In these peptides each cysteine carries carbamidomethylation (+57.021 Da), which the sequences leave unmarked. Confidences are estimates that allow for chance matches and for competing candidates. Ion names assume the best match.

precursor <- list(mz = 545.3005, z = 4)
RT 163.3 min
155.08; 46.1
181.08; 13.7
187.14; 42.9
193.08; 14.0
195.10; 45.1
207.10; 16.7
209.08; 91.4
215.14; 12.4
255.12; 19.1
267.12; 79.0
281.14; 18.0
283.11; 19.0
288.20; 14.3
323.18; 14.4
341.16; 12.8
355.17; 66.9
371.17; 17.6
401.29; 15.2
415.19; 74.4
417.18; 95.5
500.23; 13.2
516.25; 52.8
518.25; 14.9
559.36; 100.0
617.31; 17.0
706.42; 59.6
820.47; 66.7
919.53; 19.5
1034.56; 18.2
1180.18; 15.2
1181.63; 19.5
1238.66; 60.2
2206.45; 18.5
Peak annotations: 288.20 [y2 +LR], 401.29 [y3 +I], 559.36 [y5 +GT], 706.42 [y6 +F], 820.47 [y7 +N], 919.53 [y8 +V], 1034.56 [y9 +D], 1181.63 [y10 +F], 1238.66 [y11 +G], 215.14 [b2 +TL], 518.25 [b5 +SSE], 617.31 [b6 +V], 500.23 [b5-18], 187.14 [a2], 417.18 [PGFD internal]
ID: TLSSEVLIPGFDVNFGTILR (very strong)
Mods: none; Molecular formula: C100H160N24O30; Bond coverage: 12 of 19; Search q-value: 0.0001; Measured neutral mass: 2177.173 Da; Residues the ladder does not order: T1-L2, S3-E5, L7-P9, G16-T17, L19-R20

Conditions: The digesting enzyme was trypsin. The instrument was Q Exactive Plus.